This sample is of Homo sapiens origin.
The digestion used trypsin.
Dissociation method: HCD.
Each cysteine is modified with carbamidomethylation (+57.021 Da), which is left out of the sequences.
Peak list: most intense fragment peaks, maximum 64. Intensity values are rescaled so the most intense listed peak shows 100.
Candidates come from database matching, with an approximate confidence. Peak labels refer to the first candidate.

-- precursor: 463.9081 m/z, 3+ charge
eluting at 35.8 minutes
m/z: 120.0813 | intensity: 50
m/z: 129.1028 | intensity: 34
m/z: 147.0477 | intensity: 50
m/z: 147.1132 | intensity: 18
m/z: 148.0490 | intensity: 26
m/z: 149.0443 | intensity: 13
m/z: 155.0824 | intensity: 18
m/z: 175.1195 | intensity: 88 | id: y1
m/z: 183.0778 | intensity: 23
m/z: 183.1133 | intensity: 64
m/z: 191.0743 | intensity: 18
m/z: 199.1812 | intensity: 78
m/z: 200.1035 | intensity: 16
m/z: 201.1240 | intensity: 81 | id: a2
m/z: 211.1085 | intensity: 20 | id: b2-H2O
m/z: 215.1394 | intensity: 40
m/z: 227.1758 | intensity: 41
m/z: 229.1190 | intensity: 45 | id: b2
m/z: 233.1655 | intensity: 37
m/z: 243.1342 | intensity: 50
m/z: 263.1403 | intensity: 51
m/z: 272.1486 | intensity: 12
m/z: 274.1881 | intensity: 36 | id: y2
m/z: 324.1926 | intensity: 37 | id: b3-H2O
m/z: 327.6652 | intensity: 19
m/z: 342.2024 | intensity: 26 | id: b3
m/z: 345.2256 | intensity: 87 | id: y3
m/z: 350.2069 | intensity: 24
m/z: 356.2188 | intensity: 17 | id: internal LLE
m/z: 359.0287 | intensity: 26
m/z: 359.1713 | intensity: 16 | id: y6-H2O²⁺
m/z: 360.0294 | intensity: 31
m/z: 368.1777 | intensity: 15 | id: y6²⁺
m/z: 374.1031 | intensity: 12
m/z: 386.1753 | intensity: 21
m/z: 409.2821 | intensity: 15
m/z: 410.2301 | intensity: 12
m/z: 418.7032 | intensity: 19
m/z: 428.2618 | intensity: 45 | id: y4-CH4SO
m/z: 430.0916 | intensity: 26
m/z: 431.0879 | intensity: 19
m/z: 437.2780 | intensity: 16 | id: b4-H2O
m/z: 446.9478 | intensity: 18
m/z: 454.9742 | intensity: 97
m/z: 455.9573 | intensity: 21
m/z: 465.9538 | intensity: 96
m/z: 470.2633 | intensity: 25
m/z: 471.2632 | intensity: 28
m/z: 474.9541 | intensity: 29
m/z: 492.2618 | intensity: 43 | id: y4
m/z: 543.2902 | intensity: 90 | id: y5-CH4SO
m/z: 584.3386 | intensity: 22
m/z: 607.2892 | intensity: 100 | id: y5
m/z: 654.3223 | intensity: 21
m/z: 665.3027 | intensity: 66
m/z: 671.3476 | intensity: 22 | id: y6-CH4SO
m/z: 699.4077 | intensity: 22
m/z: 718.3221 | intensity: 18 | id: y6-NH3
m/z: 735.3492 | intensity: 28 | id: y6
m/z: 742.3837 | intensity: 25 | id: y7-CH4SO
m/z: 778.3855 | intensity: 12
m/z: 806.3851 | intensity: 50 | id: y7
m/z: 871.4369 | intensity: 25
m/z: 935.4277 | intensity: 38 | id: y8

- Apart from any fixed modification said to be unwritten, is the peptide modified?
  Yes. Modification entry: oxidation on M9.

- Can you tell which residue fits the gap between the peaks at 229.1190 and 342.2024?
  The peaks are 113.0834 apart, matching leucine or isoleucine (L/I) with residue mass 113.0841.

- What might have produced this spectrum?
  EVLLEAQDM[+15.9949]AVR [firm]

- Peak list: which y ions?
  y1, y2, y3, y4, y5, y6, y7 and y8.

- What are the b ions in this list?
  b2 and b3.